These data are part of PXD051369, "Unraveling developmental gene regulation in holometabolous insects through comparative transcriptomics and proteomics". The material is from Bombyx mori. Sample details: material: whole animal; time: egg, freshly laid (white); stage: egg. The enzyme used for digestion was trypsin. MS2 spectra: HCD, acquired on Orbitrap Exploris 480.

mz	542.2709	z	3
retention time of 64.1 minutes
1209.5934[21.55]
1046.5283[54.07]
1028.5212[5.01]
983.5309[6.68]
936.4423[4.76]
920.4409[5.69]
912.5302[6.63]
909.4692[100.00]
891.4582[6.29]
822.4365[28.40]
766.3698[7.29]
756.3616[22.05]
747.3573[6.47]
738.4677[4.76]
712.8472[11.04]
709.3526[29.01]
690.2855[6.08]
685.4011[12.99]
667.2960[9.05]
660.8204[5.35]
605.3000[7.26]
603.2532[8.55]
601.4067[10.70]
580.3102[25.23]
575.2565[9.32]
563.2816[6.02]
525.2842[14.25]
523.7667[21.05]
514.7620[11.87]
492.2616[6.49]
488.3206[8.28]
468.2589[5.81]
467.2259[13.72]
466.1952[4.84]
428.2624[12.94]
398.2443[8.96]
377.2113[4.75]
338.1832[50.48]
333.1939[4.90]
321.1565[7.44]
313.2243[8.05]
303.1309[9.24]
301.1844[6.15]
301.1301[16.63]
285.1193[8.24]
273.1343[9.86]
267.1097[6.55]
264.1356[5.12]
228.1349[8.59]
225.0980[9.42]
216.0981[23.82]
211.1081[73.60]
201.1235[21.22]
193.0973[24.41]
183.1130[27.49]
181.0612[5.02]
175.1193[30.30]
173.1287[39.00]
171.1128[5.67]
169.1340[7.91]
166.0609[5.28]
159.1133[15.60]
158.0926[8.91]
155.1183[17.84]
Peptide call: LSSQYHSLEIEYR (99%)
Modifications: none | Theoretical neutral mass: 1623.7893 Da | Precursor error: +1.0 ppm | Share of listed intensity explained: 65% | Bond coverage: 11 of 12 | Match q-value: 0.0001 | Measured neutral mass: 1623.791 Da | Order not shown by the fragments: S3-Q4
Marked peaks: y7+ = 909.4692; y8+ = 1046.5283; y2+ = 338.1832; a2+ = 173.1287; y1+ = 175.1193; y5+ = 709.3526; y6+ = 822.4365; b2-H2O+ = 183.1130; y4+ = 580.3102; int(SQ) = 216.0981; y12++ = 756.3616; y9+ = 1209.5934; b2+ = 201.1235; y8++ = 523.7667; int(YH) = 301.1301; y3+ = 467.2259; y8-H2O++ = 514.7620; y11++ = 712.8472; int(YH-CO) = 273.1343; int(HS) = 225.0980; int(SSQ) = 303.1309; y1-NH3+ = 158.0926; int(SSQ-H2O) = 285.1193; y2-NH3+ = 321.1565; y9++ = 605.3000; y12-H2O++ = 747.3573; y7-H2O+ = 891.4582; y4-NH3+ = 563.2816; y10-NH3++ = 660.8204; y8-H2O+ = 1028.5212; int(SSQY) = 466.1952